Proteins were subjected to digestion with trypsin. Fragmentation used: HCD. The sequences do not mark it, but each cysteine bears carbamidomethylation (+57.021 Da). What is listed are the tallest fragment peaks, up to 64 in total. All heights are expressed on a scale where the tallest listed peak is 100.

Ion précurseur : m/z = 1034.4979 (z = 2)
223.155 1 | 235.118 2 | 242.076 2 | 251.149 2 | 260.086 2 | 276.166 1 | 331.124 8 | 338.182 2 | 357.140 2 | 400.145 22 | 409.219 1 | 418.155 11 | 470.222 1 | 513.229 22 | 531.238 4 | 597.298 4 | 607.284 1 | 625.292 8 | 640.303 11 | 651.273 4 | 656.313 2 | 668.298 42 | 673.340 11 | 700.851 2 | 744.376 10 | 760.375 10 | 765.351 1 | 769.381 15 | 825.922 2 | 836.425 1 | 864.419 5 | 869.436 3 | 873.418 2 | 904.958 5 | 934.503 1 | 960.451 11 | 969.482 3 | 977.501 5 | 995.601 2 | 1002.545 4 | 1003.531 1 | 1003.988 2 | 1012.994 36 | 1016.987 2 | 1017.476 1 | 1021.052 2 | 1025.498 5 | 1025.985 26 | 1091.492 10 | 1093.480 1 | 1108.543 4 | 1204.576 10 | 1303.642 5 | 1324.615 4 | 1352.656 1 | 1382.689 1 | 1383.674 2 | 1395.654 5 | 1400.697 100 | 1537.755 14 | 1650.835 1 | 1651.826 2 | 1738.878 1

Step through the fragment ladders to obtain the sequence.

Taking the precursor at m/z 1034.4979 with its charge of 2+, we get a neutral mass of 2066.981 Da.

Start at 19.018 (water plus a proton) and follow the y series from the C-terminus:
y2 276.166: +257.148 = tentatively E + K, or R + T, order unknown
y ion 673.340: +397.174 = an unassigned stretch
y ion 744.376: +71.036 = A
y ion 873.418: +129.042 = E
y ion 960.451: +87.033 = S
y ion 1091.492: +131.041 = M
y ion 1204.576: +113.084 = L/I
y ion 1303.642: +99.066 = V
y ion 1400.697: +97.055 = P
y ion 1537.755: +137.058 = H
y ion 1650.835: +113.080 = L/I
Delta mass, final y ion to intact peptide (MH+): 417.15 = an unassigned stretch

The b ions, taken from the N-terminus, build up from a proton (1.007):
b ion 260.086: +259.079 = an unassigned stretch
b ion 331.124: +71.038 = A
b ion 418.155: +87.031 = S
b ion 531.238: +113.083 = L/I
b ion 668.298: +137.060 = H
b ion 765.351: +97.053 = P
b ion 864.419: +99.068 = V
b ion 977.501: +113.082 = L/I
b ion 1108.543: +131.042 = M
b ion 1324.615: +216.072 = tentatively D + T, or E + S, order unknown
b ion 1395.654: +71.039 = A

These steps get as far as [259.079 Da]ASLHPVLMSEA[397.174 Da][257.148 Da], leaving the gaps open. Any L could be I.

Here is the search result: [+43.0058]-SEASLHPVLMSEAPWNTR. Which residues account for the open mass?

[+43.0058]-SE weighs 259.080, for the gap of 259.079.
PWN weighs 397.175, for the gap of 397.174.
TR weighs 257.149, for the gap of 257.148.
Calculated mass 2066.984 Da; observed 2066.981 Da.

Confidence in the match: almost certain
Assigned peaks: 276.166 y2+, 673.340 y5+, 744.376 y6+, 873.418 y7+, 960.451 y8+, 1091.492 y9+, 1204.576 y10+, 1303.642 y11+, 1400.697 y12+, 700.851 y12++, 1537.755 y13+, 769.381 y13++, 1650.835 y14+, 825.922 y14++, 869.436 y15++, 904.958 y16++, 969.482 y17++, 260.086 b2+, 331.124 b3+, 418.155 b4+, 531.238 b5+, 668.298 b6+, 765.351 b7+, 864.419 b8+, 977.501 b9+, 1108.543 b10+, 1324.615 b12+, 1395.654 b13+, 656.313 y5-NH3+, 1382.689 y12-H2O+, 1383.674 y12-NH3+, 760.375 y13-H2O++, 242.076 b2-H2O+, 400.145 b4-H2O+, 513.229 b5-H2O+, 640.303 a6+, 836.425 a8+, 1025.498 prec-H2O++, 1025.985 prec-NH3++, 223.155 internal LH-CO, 235.118 internal HP, 251.149 internal LH, 338.182 internal SLH, 409.219 internal ASLH, 1651.826 y14+ iso1